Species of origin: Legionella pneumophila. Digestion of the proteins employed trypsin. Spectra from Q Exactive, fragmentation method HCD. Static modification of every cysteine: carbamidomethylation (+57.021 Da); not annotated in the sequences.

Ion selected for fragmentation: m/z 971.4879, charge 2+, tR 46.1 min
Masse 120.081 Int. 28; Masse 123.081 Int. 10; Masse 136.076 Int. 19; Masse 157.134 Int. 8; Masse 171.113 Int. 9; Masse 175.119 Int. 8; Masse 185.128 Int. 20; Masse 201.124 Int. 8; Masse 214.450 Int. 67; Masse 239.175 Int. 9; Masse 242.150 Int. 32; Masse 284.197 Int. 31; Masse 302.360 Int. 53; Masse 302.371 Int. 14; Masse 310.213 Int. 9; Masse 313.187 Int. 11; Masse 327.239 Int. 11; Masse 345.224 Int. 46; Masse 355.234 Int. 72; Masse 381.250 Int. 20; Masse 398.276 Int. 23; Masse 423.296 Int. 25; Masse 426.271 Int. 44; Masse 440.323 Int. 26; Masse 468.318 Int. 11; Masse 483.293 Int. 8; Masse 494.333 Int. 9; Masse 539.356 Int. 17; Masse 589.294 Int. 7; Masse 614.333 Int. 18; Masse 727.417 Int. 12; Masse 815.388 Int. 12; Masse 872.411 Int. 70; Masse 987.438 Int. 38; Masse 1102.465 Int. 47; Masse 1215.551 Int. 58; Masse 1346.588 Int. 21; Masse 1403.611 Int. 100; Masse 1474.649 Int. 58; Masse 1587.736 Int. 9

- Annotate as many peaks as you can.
  int. IA-CO at 157.134, b2+ at 171.113, y1+ at 175.119, int. IA at 185.128, int. GIA at 242.150, b3+ at 284.197, int. ALAG at 313.187, a4+ at 327.239, y3+ at 345.224, b4+ at 355.234, a5+ at 440.323, b5+ at 468.318, b6+ at 539.356, y5+ at 589.294, b8+ at 727.417, y7+ at 815.388, y8+ at 872.411, y9+ at 987.438, y10+ at 1102.465, y11+ at 1215.551, y12+ at 1346.588, y13+ at 1403.611, y14+ at 1474.649, y15+ at 1587.736

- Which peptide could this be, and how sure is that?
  {"LGIALAGMIDDGPEEDGLR": "confident, 99%"}

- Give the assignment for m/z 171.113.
  The annotation at m/z 171.113 is b2+, which stands for the first 2 residues (LG), charge 1+.

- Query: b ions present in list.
  b2, b3, b4, b5, b6 and b8.

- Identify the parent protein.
  Outer membrane protein (JBK99_12835, A0A378KCP8), residues 300 to 318 (not unique: other genes encoding it, 3).

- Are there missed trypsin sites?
  The peptide contains none.